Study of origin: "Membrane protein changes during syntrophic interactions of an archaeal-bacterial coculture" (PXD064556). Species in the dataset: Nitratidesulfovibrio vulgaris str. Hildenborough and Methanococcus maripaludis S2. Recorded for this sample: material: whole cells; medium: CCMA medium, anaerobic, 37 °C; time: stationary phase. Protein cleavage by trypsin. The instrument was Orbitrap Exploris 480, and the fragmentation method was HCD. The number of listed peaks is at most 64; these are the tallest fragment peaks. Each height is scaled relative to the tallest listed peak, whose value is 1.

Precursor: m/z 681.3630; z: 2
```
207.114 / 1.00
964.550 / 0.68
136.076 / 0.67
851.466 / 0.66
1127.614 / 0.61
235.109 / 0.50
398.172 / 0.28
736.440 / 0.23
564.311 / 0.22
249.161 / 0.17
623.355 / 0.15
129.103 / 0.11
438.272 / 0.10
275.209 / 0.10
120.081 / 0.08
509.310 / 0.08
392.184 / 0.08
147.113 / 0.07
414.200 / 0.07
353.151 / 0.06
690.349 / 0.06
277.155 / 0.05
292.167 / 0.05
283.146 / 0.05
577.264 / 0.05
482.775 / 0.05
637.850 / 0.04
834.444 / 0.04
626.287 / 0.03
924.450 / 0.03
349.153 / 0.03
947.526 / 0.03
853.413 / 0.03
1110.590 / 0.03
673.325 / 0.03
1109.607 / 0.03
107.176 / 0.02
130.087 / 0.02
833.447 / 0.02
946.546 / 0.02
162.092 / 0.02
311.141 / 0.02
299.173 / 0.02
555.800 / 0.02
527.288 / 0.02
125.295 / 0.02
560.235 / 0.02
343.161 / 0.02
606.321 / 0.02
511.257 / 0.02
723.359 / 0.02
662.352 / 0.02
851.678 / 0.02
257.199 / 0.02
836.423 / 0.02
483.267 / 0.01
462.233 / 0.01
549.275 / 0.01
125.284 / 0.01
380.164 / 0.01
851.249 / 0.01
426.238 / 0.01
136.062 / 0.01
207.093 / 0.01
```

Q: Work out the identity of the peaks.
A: imm(F) (120.081) | y1-H2O (129.103) | y1-NH3 (130.087) | imm(Y) (136.076) | y1 (147.113) | a2 (207.114) | b2 (235.109) | int YL-CO (249.161) | y2-H2O (257.199) | y2 (275.209) | int YL (277.155) | int FY-CO (283.146) | int YK (292.167) | int LNA (299.173) | int FY (311.141) | int DLN (343.161) | int NAY (349.153) | b3-H2O (380.164) | int YLD (392.184) | b3 (398.172) | int DLNA (414.200) | y7^2+ (426.238) | y3 (438.272) | int LNAY (462.233) | y8^2+ (482.775) | y4 (509.310) | b4 (511.257) | y9-NH3^2+ (555.800) | y9^2+ (564.311) | y5-NH3 (606.321) | y5 (623.355) | b5 (626.287) | y10^2+ (637.850) | y6 (736.440) | y7-H2O (833.447) | y7-NH3 (834.444) | y7 (851.466) | b7 (853.413) | b8 (924.450) | y8-H2O (946.546) | y8-NH3 (947.526) | y8 (964.550) | y9-H2O (1109.607) | y9-NH3 (1110.590) | y9 (1127.614)

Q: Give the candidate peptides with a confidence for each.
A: SFYLDLNAYKK (99%)

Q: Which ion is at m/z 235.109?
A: The ion at m/z 235.109 is b2, corresponding to the first 2 residues (SF), charge 1+.

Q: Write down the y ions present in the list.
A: y1, y2, y3, y4, y5, y6, y7, y8, y9 and y10.